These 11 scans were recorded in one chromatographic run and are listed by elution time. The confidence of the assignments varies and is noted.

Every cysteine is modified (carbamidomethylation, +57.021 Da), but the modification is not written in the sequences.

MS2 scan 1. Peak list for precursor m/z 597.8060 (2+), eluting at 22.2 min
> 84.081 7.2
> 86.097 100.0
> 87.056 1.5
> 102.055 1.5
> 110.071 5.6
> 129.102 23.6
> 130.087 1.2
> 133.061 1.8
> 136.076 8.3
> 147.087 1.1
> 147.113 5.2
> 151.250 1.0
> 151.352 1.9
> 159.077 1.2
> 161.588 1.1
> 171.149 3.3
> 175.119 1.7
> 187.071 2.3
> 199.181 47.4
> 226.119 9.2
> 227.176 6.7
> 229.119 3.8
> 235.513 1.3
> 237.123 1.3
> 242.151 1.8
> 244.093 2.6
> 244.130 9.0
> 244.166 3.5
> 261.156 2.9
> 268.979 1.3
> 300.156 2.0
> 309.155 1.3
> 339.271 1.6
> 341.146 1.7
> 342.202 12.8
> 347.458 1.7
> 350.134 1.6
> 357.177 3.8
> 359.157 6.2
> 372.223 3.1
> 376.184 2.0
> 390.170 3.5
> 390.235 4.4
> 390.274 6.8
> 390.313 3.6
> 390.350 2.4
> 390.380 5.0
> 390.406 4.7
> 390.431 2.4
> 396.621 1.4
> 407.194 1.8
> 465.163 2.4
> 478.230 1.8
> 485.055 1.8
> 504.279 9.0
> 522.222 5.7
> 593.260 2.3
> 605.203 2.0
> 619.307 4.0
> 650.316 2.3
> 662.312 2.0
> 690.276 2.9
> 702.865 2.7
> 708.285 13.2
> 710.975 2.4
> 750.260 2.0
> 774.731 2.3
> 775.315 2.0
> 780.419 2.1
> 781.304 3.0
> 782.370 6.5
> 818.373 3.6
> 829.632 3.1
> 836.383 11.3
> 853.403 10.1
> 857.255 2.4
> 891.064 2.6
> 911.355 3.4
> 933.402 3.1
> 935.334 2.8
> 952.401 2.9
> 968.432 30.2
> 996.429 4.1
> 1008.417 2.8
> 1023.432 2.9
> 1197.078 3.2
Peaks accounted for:
84.081 → K-NH3 immonium
86.097 → L/I immonium
87.056 → N immonium
133.061 → y1
136.076 → Y immonium
159.077 → int. DA-CO
187.071 → int. DA
199.181 → a2
227.176 → b2
229.119 → int. ID
244.130 → y2-NH3
261.156 → y2
300.156 → int. IDA
342.202 → b3
350.134 → int. DAY
359.157 → y3-NH3
372.223 → int. KDK
376.184 → y3
407.194 → int. YDK
465.163 → int. DAYD
478.230 → int. AYDK
504.279 → y4
522.222 → int. YDKD
619.307 → y5
782.370 → y6
836.383 → y7-NH3
853.403 → y7
968.432 → y8
Sequence: IIDAYDKDKN
Assignment confidence: almost certain, 99%
Mass error: +3.9 ppm
Matched intensity: 61%
Cleavages seen: 8 of 9
Stretches of unproven order: none

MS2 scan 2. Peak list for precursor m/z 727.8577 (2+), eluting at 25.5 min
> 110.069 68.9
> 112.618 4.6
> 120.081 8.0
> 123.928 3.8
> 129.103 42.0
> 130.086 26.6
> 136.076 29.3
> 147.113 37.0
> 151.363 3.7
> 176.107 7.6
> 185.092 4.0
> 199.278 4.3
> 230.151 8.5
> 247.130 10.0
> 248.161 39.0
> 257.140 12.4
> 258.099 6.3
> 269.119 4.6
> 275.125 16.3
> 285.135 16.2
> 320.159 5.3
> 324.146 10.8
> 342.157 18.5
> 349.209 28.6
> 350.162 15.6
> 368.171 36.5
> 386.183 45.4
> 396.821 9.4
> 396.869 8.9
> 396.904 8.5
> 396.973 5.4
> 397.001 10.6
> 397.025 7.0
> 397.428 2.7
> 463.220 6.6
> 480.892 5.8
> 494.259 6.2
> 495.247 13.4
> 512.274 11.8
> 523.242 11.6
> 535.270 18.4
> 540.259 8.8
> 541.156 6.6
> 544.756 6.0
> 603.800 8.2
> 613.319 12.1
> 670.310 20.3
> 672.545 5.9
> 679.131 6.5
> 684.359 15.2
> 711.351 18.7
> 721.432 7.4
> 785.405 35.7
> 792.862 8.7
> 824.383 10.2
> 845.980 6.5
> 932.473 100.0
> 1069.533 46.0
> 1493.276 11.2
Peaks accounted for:
110.069 → H immonium
120.081 → F immonium
129.103 → y1-H2O
130.086 → y1-NH3
136.076 → Y immonium
147.113 → y1
230.151 → y2-H2O
247.130 → int. HH-CO
248.161 → y2
257.140 → int. HF-CO
275.125 → int. HH
285.135 → int. HF
320.159 → int. FTA
349.209 → y3
368.171 → b3-H2O
386.183 → b3
463.220 → b8-H2O++
494.259 → y4-H2O
495.247 → y4-NH3
512.274 → y4
523.242 → b4
535.270 → y9++
544.756 → b9-H2O++
603.800 → y10++
613.319 → y5
670.310 → b5
684.359 → y6
785.405 → y7
824.383 → b7-H2O
932.473 → y8
1069.533 → y9
Sequence: FTHHFTATYTTK
Assignment confidence: almost certain, 99%
Mass error: +1.3 ppm
Matched intensity: 77%
Cleavages seen: 10 of 11
Stretches of unproven order: F1-T2

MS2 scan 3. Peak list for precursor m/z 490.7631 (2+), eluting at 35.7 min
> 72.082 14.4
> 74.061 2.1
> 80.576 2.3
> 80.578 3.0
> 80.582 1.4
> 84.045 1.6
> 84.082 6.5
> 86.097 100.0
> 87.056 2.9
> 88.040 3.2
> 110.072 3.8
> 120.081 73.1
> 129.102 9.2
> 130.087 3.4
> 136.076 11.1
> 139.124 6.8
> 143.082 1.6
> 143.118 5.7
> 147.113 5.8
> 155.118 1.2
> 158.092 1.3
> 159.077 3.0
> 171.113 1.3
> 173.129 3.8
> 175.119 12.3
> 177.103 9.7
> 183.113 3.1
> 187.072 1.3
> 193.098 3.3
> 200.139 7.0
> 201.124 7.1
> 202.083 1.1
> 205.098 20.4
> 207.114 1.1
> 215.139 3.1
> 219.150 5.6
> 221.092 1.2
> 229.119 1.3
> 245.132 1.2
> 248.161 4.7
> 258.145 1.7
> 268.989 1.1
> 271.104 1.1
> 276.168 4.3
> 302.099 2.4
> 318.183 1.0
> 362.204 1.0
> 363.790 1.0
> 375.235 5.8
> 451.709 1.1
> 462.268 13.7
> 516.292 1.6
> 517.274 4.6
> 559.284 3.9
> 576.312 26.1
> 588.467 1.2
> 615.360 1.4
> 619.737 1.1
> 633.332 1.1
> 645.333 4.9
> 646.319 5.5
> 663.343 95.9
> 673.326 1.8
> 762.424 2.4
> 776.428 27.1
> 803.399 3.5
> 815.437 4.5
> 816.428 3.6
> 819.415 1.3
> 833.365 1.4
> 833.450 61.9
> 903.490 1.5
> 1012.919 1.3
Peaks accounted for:
72.082 → V immonium
74.061 → T immonium
86.097 → L/I immonium
87.056 → N immonium
120.081 → F immonium
143.118 → int. GL-CO
158.092 → y1-NH3
171.113 → int. GL
173.129 → int. LS-CO
175.119 → y1
177.103 → a2
183.113 → int. LS-H2O
201.124 → int. LS
202.083 → int. SN
205.098 → b2
258.145 → int. GLS
276.168 → y2
318.183 → b3
375.235 → y3
462.268 → y4
559.284 → y5-NH3
576.312 → y5
645.333 → y6-H2O
646.319 → y6-NH3
663.343 → y6
776.428 → y7
815.437 → y8-H2O
816.428 → y8-NH3
833.450 → y8
Sequence: FGLSNSVTR
Assignment confidence: almost certain, 99%
Mass error: +3.0 ppm
Matched intensity: 81%
Cleavages seen: 8 of 8
Stretches of unproven order: none

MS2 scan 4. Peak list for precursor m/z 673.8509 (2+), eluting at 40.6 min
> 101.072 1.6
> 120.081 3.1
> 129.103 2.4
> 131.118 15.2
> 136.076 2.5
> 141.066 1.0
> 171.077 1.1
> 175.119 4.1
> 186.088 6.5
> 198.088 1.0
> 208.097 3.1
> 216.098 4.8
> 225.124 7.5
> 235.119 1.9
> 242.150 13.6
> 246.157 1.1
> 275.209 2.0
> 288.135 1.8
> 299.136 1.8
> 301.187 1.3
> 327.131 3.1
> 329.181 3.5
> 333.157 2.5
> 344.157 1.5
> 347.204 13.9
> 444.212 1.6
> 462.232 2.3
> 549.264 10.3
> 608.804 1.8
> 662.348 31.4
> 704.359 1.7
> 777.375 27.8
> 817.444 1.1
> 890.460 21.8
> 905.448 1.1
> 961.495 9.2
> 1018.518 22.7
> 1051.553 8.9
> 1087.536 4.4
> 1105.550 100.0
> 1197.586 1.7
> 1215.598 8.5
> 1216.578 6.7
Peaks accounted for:
101.072 → Q immonium
175.119 → y1
198.088 → int. QS-H2O
216.098 → int. QS
225.124 → b2-NH3
242.150 → b2
246.157 → y2
301.187 → a3
329.181 → b3
344.157 → int. QSGA
347.204 → y3
462.232 → y4
549.264 → y5
662.348 → y6
777.375 → y7
890.460 → y8
961.495 → y9
1018.518 → y10
1087.536 → y11-H2O
1105.550 → y11
1215.598 → y12-H2O
1216.578 → y12-NH3
Sequence: IQSGALDLSDTAR
Assignment confidence: almost certain, 99%
Mass error: +2.6 ppm
Matched intensity: 82%
Cleavages seen: 11 of 12
Stretches of unproven order: I1-Q2

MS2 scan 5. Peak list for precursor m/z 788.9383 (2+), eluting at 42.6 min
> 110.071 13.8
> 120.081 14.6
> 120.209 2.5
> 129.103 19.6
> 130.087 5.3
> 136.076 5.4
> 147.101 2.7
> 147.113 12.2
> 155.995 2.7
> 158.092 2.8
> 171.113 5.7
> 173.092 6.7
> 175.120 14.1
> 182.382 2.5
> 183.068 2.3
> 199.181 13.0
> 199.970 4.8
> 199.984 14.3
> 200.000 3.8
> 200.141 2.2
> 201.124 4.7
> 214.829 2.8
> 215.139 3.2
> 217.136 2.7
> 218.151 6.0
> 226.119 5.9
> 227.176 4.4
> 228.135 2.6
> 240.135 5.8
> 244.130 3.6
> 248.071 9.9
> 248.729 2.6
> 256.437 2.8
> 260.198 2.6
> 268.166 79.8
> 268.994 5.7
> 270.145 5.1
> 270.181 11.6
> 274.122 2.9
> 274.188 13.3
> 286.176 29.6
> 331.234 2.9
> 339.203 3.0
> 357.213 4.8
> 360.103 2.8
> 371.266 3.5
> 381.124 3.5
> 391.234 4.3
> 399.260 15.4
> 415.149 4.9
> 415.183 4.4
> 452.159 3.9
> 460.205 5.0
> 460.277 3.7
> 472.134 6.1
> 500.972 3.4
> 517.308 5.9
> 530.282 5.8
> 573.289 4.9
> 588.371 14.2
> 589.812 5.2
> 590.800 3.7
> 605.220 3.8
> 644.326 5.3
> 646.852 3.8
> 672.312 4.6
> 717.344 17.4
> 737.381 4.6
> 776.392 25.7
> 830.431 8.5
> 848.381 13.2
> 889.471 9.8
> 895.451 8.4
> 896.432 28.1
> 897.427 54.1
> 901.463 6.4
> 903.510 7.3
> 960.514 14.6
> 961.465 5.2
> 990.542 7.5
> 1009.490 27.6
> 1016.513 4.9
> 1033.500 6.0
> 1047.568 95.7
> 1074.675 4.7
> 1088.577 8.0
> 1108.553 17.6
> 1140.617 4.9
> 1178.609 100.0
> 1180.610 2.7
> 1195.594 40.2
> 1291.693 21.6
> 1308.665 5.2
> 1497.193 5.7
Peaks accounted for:
129.103 → y1-H2O
130.087 → y1-NH3
147.113 → y1
173.092 → b2
199.181 → int. II-CO
200.141 → y2-H2O
201.124 → y2-NH3
215.139 → int. TI
218.151 → y2
227.176 → int. II
244.130 → int. DK
268.166 → b3-H2O
286.176 → b3
331.234 → y3
371.266 → a4
399.260 → b4
460.205 → int. SDKE
460.277 → y4
588.371 → y5
589.812 → y11++
903.510 → y8
990.542 → y9
1047.568 → y10
1178.609 → y11
1291.693 → y12
Sequence: ATIIMGSISDKEIAK
Assignment confidence: almost certain, 99%
Mass error: +5.0 ppm
Matched intensity: 45%
Cleavages seen: 11 of 14
Stretches of unproven order: A1-T2, I8-D10
Looks chimeric with: SCIEGAALGSDTQLR (2+, m/z 789.39): y1 175.120, b2 248.071, y4 517.308, y7 776.392, y8 889.471, y9 960.514, y11 1088.577

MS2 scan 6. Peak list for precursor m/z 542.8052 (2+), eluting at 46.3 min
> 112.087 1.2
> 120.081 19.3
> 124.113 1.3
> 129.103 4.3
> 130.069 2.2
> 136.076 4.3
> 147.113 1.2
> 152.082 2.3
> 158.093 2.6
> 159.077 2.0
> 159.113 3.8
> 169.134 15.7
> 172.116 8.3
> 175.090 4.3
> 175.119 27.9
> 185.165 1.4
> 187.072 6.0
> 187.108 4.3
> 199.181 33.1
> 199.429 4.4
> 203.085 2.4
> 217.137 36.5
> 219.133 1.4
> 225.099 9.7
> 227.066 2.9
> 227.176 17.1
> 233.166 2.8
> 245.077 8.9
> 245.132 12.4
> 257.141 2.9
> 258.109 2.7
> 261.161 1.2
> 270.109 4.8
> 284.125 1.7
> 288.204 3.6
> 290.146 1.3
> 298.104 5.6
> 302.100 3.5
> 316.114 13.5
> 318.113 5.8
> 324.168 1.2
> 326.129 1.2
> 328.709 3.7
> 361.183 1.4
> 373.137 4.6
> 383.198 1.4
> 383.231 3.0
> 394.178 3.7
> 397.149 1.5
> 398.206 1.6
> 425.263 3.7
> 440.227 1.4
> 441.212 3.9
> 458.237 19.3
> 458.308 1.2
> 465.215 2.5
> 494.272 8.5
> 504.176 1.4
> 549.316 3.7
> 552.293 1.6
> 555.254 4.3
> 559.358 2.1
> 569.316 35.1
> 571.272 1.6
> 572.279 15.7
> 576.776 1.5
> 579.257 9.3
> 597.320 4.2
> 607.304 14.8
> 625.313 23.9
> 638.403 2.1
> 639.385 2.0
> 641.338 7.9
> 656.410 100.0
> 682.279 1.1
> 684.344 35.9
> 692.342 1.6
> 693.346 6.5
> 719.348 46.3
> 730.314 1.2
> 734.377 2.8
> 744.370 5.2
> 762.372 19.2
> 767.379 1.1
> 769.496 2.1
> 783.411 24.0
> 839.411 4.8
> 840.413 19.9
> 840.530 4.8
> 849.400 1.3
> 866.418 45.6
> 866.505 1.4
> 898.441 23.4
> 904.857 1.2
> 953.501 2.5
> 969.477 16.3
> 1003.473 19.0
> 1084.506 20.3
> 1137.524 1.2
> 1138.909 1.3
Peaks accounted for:
112.087 → R-NH3 immonium
158.093 → y1-NH3
175.119 → y1
227.066 → b2-H2O
245.077 → b2
298.104 → b3-H2O
316.114 → b3
328.709 → y6++
383.231 → int. AIPT
458.308 → y4
559.358 → y5
638.403 → y6-H2O
639.385 → y6-NH3
656.410 → y6
769.496 → y7
840.530 → y8
Sequence: EDAIPTALVR
Assignment confidence: almost certain, 99%
Mass error: +3.2 ppm
Matched intensity: 21%
Cleavages seen: 6 of 9
Stretches of unproven order: E1-D2, A7-V9
Looks chimeric with: HSVIGMHFFNPADR (3+, m/z 543.27): b2 225.099, y2 290.146, b3 324.168, y3 361.183, y4 458.237, b5 494.272, y5 572.279, b6 625.313, y6 719.348, b7 762.372, y7 866.418, y8 1003.473

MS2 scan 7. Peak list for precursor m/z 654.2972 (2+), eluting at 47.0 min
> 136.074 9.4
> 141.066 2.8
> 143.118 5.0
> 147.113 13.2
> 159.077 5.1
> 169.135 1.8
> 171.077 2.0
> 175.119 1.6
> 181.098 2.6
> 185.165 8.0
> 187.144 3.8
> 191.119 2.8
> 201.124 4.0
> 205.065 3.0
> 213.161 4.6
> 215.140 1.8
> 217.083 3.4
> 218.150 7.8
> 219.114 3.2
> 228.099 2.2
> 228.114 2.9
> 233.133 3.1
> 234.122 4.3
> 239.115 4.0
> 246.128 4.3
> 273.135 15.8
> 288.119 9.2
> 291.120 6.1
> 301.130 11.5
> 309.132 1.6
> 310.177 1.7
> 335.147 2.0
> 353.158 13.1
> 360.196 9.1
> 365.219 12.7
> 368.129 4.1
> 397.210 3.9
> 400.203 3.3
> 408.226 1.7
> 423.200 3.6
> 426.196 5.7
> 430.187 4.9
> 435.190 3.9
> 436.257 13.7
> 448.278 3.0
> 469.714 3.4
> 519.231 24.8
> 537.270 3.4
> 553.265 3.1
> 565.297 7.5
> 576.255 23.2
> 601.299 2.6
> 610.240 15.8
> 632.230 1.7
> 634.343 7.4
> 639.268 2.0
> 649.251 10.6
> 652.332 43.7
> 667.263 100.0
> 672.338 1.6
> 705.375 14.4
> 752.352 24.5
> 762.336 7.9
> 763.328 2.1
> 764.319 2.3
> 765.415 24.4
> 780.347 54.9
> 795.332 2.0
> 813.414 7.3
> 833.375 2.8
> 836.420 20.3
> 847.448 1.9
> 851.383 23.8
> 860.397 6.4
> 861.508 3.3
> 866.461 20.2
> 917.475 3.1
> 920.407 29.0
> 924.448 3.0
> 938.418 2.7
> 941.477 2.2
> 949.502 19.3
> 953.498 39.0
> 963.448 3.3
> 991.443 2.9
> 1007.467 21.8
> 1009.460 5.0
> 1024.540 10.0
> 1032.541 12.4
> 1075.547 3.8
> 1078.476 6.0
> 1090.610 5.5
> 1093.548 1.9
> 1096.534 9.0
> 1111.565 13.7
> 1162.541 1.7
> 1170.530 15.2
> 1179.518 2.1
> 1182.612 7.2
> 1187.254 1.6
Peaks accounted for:
136.074 → Y immonium
147.113 → y1
273.135 → a2
301.130 → b2
310.177 → y2
397.210 → y3
430.187 → b3-H2O
601.299 → y5
672.338 → y6
764.319 → b7
860.397 → y8
1007.467 → y9
1170.530 → y10
Sequence: HYFGMAGFSYK
Assignment confidence: highly likely, 90%
Mass error: -0.5 ppm
Matched intensity: 12%
Cleavages seen: 9 of 10
Stretches of unproven order: G4-M5
Looks chimeric with: LVM[+15.9949]LMAGETSIK (2+, m/z 654.85): b2 213.161, b3 360.196, y4 448.278, y6 634.343, y7 705.375, y8 836.420, y9 949.502, y10 1096.534

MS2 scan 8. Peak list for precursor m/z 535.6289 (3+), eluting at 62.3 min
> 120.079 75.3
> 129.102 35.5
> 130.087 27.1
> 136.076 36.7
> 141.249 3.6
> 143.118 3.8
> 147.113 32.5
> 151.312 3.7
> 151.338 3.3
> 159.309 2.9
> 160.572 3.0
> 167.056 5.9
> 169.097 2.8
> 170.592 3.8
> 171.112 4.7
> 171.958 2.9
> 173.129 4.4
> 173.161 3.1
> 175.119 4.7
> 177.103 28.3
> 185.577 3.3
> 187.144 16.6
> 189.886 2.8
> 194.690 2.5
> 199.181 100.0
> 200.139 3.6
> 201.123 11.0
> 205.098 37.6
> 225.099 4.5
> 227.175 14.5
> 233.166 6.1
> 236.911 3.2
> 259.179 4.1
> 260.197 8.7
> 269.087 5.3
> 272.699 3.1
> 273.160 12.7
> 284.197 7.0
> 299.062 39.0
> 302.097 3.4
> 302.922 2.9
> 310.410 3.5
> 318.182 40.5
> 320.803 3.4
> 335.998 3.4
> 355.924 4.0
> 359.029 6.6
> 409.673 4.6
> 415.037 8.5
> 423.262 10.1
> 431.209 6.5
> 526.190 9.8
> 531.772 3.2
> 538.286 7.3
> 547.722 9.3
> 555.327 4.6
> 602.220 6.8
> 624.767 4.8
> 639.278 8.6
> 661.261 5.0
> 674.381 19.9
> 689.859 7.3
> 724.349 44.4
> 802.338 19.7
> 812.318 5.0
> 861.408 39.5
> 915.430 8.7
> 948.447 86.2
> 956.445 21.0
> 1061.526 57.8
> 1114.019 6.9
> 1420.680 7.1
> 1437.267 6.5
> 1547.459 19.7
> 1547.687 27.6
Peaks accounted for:
120.079 → F immonium
129.102 → y1-H2O
130.087 → y1-NH3
136.076 → Y immonium
143.118 → int. IG-CO
147.113 → y1
171.112 → int. IG
173.129 → int. LS-CO
177.103 → int. GF-CO
199.181 → a2
201.123 → int. LS
205.098 → int. GF
225.099 → int. SH
227.175 → b2
260.197 → y2
284.197 → b3
302.097 → int. GED
318.182 → int. IGF
423.262 → y3
431.209 → y7++
538.286 → y4
689.859 → y12++
724.349 → y6
861.408 → y7
948.447 → y8
1061.526 → y9
Sequence: LIGFLLSHGEDYLK
Assignment confidence: almost certain, 99%
Mass error: +2.4 ppm
Matched intensity: 66%
Cleavages seen: 10 of 13
Stretches of unproven order: F4-L5, G9-E10

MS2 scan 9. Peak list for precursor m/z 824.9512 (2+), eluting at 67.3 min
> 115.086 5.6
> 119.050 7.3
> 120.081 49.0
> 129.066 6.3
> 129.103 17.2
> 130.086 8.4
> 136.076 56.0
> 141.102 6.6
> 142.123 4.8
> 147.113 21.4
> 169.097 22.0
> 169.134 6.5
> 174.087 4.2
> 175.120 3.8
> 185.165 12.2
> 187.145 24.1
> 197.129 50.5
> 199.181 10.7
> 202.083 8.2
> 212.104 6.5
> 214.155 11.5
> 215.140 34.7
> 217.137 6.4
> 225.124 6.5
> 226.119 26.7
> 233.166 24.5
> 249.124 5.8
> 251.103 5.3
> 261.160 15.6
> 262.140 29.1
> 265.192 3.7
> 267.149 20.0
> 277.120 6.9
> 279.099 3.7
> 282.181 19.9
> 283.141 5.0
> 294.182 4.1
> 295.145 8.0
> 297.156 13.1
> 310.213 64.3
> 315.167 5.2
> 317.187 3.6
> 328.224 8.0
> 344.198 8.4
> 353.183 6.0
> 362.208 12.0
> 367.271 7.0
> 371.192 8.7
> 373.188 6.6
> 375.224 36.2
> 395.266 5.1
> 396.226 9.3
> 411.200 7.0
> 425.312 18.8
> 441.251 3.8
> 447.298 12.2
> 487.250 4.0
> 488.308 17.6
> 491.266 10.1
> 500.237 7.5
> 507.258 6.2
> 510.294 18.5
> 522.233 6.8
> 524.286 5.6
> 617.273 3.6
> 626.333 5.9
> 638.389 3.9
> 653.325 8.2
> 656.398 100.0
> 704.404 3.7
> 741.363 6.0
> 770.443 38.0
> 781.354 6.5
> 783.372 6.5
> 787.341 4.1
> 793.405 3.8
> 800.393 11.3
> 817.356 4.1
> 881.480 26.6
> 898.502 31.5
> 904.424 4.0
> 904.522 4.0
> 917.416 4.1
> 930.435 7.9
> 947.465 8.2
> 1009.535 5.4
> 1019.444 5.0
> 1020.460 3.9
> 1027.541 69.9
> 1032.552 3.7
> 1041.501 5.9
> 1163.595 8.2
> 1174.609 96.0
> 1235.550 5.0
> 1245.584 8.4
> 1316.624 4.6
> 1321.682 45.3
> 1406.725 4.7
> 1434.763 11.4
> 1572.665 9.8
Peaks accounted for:
120.081 → F immonium
129.103 → y1-H2O
130.086 → y1-NH3
141.102 → int. PA-CO
147.113 → y1
169.097 → int. PA
187.145 → a2
197.129 → b2-H2O
212.104 → int. NP
215.140 → b2
233.166 → int. LF-CO
249.124 → int. FE-CO
261.160 → int. LF
262.140 → y2
267.149 → int. FF-CO
277.120 → int. FE
282.181 → int. PAI
283.141 → int. NPA
295.145 → int. FF
310.213 → b3-H2O
328.224 → b3
344.198 → int. TLF-H2O
362.208 → int. TLF
375.224 → y3
395.266 → int. PAII
396.226 → int. NPAI
411.200 → int. QNPA
488.308 → y4
510.294 → int. PAIID
638.389 → y6-H2O
656.398 → y6
770.443 → y7
881.480 → y8-NH3
898.502 → y8
1009.535 → y9-H2O
1027.541 → y9
1174.609 → y10
1321.682 → y11
1434.763 → y12
Sequence: LTLFFEQNPAIIDK
Assignment confidence: almost certain, 99%
Mass error: +0.4 ppm
Matched intensity: 68%
Cleavages seen: 11 of 13
Stretches of unproven order: L1-T2, P9-A10

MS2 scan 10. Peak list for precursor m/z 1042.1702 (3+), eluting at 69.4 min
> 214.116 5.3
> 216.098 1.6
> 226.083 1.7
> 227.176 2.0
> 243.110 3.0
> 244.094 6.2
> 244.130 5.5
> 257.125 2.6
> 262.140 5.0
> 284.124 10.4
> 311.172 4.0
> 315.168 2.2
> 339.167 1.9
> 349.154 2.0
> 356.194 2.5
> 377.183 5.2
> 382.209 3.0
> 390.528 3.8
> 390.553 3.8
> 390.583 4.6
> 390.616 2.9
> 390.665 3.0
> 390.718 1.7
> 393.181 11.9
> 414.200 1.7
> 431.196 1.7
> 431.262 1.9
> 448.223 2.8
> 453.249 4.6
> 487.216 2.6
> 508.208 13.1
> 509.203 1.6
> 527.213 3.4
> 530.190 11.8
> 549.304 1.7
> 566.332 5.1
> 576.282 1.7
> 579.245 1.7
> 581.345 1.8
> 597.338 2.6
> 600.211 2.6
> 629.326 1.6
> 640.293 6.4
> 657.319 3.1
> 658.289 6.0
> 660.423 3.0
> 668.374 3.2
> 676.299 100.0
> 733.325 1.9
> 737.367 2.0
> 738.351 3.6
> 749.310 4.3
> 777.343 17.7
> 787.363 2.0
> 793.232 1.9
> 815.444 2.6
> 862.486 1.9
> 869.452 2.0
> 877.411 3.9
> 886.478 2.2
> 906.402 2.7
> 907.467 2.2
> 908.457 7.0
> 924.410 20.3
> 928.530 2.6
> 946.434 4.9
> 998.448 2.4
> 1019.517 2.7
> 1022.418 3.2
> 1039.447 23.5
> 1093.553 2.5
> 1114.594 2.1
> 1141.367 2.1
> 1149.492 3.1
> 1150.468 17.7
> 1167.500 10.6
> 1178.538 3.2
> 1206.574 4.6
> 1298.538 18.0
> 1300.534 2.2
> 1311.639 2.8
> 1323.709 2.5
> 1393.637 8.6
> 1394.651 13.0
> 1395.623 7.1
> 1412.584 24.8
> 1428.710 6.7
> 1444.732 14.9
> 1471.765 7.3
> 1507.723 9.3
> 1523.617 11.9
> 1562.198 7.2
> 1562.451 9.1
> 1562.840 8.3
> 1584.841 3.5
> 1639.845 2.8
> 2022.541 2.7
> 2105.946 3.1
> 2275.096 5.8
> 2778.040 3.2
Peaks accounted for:
216.098 → int. NE-CO
226.083 → int. NE-H2O
243.110 → int. QN
244.094 → int. NE
244.130 → b3
257.125 → int. AAN
262.140 → y2
284.124 → int. PAD
311.172 → int. PVN
356.194 → int. LQN
382.209 → int. PVNA
393.181 → y3
414.200 → int. NEGL
453.249 → int. PVNAA
487.216 → b5
508.208 → y4
527.213 → b6-NH3
530.190 → int. PADMD
566.332 → int. PVNAAL
579.245 → y5
629.326 → a7
640.293 → b7-NH3
657.319 → b7
658.289 → y6-H2O
676.299 → y6
777.343 → y7
787.363 → b8-NH3
906.402 → y8-H2O
924.410 → y8
1019.517 → b10
1022.418 → y9-NH3
1039.447 → y9
1149.492 → y10-H2O
1150.468 → y10-NH3
1167.500 → y10
1298.538 → y11
1412.584 → y12
1471.765 → b15
1523.617 → y13-NH3
1584.841 → b16
Sequence: TAANEGLFSKPVNAALQNMQDFTPADMDK
Assignment confidence: highly likely, 90%
Mass error: +7.9 ppm
Matched intensity: 63%
Cleavages seen: 17 of 28
Stretches of unproven order: T1-A3, N4-E5, G6-L7, F8-K10, P11-A15, D28-K29

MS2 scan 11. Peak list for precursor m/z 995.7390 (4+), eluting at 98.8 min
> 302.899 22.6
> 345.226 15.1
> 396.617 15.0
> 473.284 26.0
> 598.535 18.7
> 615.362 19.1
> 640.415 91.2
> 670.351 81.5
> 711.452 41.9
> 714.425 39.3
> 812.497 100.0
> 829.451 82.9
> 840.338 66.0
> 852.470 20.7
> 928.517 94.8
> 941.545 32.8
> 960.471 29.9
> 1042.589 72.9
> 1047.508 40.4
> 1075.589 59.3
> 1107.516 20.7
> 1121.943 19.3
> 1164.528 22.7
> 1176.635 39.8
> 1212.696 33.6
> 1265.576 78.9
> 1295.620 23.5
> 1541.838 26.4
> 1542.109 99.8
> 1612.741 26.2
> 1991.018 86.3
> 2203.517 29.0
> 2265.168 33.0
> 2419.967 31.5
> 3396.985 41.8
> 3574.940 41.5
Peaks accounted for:
615.362 → y5
714.425 → y6
829.451 → y7
840.338 → b16++
928.517 → y8
1075.589 → y9
1176.635 → y10
Sequence: DDSSSHVACETFASNALILIGGEITTNTFVDVQQIAR
Assignment confidence: about even, 60%
Lower-ranked matches: other - about even, 40%
Looks chimeric with: EVSVDKFETEGTWNVSMSSDEGVIQGR (3+, m/z 996.13): y4 473.284, y9 960.471, y10 1047.508, y12 1265.576

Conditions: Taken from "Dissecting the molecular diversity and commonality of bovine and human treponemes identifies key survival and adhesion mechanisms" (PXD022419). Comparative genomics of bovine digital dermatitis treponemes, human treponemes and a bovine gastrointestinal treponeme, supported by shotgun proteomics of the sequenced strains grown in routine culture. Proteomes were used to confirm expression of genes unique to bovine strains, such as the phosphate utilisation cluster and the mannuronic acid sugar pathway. Conditions of this sample: organism: Treponema phagedenis; material: cell pellet. enzyme=trypsin. Acquisition instrument: Q Exactive.